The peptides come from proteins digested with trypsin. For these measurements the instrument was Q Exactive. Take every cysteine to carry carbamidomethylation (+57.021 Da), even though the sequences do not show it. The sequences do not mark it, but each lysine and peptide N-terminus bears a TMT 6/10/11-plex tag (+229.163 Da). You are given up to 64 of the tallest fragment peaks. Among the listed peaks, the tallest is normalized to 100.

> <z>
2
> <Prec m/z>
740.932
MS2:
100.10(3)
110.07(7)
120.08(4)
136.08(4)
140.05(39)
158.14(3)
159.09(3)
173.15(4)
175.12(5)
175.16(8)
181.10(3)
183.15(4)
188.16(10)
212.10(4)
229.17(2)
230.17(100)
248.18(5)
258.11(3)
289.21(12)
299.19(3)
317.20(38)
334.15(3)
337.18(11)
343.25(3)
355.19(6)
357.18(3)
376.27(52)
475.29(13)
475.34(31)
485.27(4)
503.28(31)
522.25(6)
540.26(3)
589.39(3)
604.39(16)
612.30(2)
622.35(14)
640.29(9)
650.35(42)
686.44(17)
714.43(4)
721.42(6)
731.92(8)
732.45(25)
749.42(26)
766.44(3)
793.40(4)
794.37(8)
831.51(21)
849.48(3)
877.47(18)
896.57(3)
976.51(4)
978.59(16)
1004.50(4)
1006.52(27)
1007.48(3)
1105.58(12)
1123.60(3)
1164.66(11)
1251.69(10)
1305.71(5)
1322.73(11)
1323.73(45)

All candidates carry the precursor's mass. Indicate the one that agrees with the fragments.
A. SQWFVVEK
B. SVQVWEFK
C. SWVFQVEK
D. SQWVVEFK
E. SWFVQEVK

Pick E, SWFVQEVK.

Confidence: almost certain, 99%
Assigned peaks: 120.08 [F immonium] | 159.09 [W immonium] | 230.17 [whole tag] | 258.11 [int. QE] | 289.21 [a1+] | 317.20 [b1+] | 334.15 [int. WF] | 357.18 [int. VQE] | 376.27 [y1+] | 475.29 [a2+] | 475.34 [y2+] | 485.27 [b2-H2O+] | 503.28 [b2+] | 604.39 [y3+] | 622.35 [a3+] | 650.35 [b3+] | 714.43 [y4-H2O+] | 721.42 [a4+] | 731.92 [prec-H2O++] | 732.45 [y4+] | 749.42 [b4+] | 831.51 [y5+] | 849.48 [a5+] | 877.47 [b5+] | 1006.52 [b6+] | 1105.58 [b7+] | 1164.66 [y7+]